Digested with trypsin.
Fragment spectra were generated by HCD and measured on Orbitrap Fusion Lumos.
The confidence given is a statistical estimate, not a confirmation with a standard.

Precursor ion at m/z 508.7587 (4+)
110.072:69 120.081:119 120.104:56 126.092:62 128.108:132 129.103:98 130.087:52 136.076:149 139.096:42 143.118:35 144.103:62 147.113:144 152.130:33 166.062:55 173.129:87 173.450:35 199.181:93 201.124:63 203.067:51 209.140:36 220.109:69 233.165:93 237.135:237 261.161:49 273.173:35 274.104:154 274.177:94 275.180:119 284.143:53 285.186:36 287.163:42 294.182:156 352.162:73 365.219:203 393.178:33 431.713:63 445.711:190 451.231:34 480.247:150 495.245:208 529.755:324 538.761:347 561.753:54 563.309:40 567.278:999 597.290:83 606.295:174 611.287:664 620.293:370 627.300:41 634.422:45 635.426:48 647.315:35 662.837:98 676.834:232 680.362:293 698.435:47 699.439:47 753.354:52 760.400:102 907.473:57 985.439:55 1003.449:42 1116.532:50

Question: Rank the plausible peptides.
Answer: VHDVSNTHVSYLISDAFK, probability 0.99

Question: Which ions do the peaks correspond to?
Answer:
110.072,immonium H
120.081,immonium F
129.103,y1-H2O
130.087,y1-NH3
136.076,immonium Y
147.113,y1
173.129,internal IS-CO
201.124,internal IS
203.067,internal SD
209.140,a2
237.135,b2
274.104,internal SDA
284.143,y5^2
294.182,y2
352.162,b3
365.219,y3
445.711,b8^2
451.231,b4
480.247,y4
495.245,b9^2
529.755,b10-H2O^2
538.761,b10^2
567.278,y5
611.287,b11-H2O^2
620.293,b11^2
676.834,b12^2
680.362,y6
753.354,b7

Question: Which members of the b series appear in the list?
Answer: b2, b3, b4, b7, b8, b9, b10, b11 and b12.

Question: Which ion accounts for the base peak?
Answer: The annotation at m/z 567.278 is y5, which stands for the last 5 residues (SDAFK), charge 1+.

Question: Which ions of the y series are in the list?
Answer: y1, y2, y3, y4, y5 and y6.